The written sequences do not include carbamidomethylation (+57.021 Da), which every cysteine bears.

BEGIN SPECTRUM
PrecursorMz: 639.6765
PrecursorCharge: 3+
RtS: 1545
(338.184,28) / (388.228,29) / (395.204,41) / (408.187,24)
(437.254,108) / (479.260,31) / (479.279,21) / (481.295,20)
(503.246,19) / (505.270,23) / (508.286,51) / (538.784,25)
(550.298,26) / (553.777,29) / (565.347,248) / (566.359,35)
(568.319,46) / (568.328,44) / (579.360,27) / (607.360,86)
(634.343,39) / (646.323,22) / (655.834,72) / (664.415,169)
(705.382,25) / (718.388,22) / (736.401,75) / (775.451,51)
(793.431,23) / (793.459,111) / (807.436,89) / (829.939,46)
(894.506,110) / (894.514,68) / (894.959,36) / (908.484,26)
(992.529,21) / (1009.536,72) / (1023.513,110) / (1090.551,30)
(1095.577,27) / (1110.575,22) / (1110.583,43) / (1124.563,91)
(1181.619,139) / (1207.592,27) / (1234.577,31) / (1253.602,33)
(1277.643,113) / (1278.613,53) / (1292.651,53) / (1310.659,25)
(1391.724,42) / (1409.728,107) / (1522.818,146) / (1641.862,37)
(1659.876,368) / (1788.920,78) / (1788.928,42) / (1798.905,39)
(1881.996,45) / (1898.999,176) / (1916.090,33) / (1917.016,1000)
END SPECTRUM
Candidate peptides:
1) KEHLVEATN(+0.98)TEVKVYR, confident
PTMs: deamidation on N9
Elemental formula: C84H137N23O28
Mass error: +3.8 ppm
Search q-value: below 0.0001
Order taken from the database: Y15-R16
Interpreted peaks: y_2+ 338.184; y_6-H2O++ 388.228; b_3+ 395.204; y_3+ 437.254; int(EHLV) 479.260; y_8++ 505.270; b_4+ 508.286; b_10-H2O++ 553.777; y_4+ 565.347; a_5+ 579.360; b_5+ 607.360; y_11++ 655.834; y_5+ 664.415; b_6-H2O+ 718.388; b_6+ 736.401; y_6-H2O+ 775.451; y_6+ 793.459; b_7+ 807.436; y_7+ 894.506; y_15++ 894.959; b_8+ 908.484; y_8+ 1009.536; b_9+ 1023.513; y_9+ 1110.575; b_10+ 1124.563; y_10+ 1181.619; b_11+ 1253.602; y_11-H2O+ 1292.651; y_11+ 1310.659; y_12-H2O+ 1391.724; y_12+ 1409.728; y_13+ 1522.818; y_14-H2O+ 1641.862; y_14+ 1659.876; y_15+ 1788.920; prec+ 1917.016

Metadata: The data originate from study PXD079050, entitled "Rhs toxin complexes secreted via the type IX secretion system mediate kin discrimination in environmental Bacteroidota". Source species: Chryseobacterium nematophagum. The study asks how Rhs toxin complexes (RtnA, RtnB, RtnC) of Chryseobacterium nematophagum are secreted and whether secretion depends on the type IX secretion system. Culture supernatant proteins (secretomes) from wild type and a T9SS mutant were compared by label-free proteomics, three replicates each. Conditions of this sample: material: culture supernatant (secreted proteins); genotype: wild type; time: overnight culture; extract: TCA precipitation. Proteins were cut into peptides with trypsin. Instrument: timsTOF HT.